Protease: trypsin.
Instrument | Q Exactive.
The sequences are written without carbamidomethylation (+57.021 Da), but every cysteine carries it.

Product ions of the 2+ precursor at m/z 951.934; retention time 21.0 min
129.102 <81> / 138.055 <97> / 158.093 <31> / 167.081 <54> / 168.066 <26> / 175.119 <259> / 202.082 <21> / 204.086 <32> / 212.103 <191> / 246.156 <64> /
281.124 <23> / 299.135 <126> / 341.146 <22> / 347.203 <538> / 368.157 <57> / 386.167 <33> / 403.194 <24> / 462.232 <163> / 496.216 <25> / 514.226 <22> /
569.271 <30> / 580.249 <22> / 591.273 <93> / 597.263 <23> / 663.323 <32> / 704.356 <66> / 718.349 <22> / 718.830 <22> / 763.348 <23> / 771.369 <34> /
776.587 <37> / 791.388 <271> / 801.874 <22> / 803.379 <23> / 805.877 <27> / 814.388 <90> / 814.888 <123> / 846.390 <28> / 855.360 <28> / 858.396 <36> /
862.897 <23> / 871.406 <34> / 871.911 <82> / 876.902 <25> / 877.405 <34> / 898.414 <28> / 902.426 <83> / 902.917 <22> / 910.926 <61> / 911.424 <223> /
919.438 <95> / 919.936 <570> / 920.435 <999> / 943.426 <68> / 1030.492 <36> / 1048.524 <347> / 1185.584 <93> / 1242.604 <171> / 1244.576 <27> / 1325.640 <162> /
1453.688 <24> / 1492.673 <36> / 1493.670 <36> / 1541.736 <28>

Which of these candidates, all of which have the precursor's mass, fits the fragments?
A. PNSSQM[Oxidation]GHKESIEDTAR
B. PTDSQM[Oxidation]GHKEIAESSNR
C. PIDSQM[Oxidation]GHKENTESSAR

Final answer: A, PNSSQM[Oxidation]GHKESIEDTAR.

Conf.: 0.99
Annotated peaks: 158.09: y_1-NH3, 175.12: y_1, 202.08: int(NS), 212.10: b_2, 246.16: y_2, 281.12: b_3-H2O, 299.14: b_3, 347.20: y_3, 368.16: b_4-H2O, 386.17: b_4, 462.23: y_4, 496.22: b_5-H2O, 514.23: b_5, 591.27: y_5, 597.26: b_6-CH4SO, 704.36: y_6, 791.39: y_7, 814.39: y_15-CH4SO 2+, 814.89: y_15-CH4SO 2+ M+1, 846.39: y_15 2+, 902.43: y_8-H2O, 919.44: b_9-CH4SO, 919.94: precursor-CH4SO 2+, 920.44: y_8, 943.43: precursor-NH3 2+, 1048.52: y_9, 1185.58: y_10, 1242.60: y_11, 1325.64: y_12-CH4SO, 1492.67: b_14-CH4SO, 1493.67: b_14-CH4SO M+1